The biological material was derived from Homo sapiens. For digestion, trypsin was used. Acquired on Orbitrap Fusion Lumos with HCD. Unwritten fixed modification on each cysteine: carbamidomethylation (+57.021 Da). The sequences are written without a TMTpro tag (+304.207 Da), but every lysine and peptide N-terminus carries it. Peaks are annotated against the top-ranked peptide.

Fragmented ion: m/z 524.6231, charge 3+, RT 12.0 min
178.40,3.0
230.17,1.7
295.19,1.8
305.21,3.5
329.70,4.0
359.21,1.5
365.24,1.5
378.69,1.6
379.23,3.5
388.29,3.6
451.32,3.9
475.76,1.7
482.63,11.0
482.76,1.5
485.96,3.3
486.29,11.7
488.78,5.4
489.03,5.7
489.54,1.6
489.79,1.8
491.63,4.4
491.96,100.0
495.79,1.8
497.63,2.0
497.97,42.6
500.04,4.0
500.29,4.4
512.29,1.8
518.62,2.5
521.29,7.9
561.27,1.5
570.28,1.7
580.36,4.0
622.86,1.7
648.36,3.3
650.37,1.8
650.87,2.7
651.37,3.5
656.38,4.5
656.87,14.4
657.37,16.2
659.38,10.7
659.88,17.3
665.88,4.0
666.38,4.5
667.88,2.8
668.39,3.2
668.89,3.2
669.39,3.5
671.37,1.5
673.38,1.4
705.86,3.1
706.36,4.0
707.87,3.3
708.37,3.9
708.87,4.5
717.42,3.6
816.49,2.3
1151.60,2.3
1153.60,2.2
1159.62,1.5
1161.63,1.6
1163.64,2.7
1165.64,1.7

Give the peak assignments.
b2²⁺ at 295.19, intact tag at 305.21, b3-H3PO4²⁺ at 329.70, y3²⁺ at 359.21, b3²⁺ at 378.69, b4-H3PO4²⁺ at 379.23, y1 at 451.32, precursor-H3PO4³⁺ at 491.96, b6-H3PO4²⁺ at 512.29, precursor-H2O³⁺ at 518.62, b6²⁺ at 561.27, y2 at 580.36, y3 at 717.42, y4 at 816.49

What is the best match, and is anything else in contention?
QRS(+79.97)VHEK (almost certain)

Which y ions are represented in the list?
y1, y2, y3 and y4.

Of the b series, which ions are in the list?
b2, b3 and b6.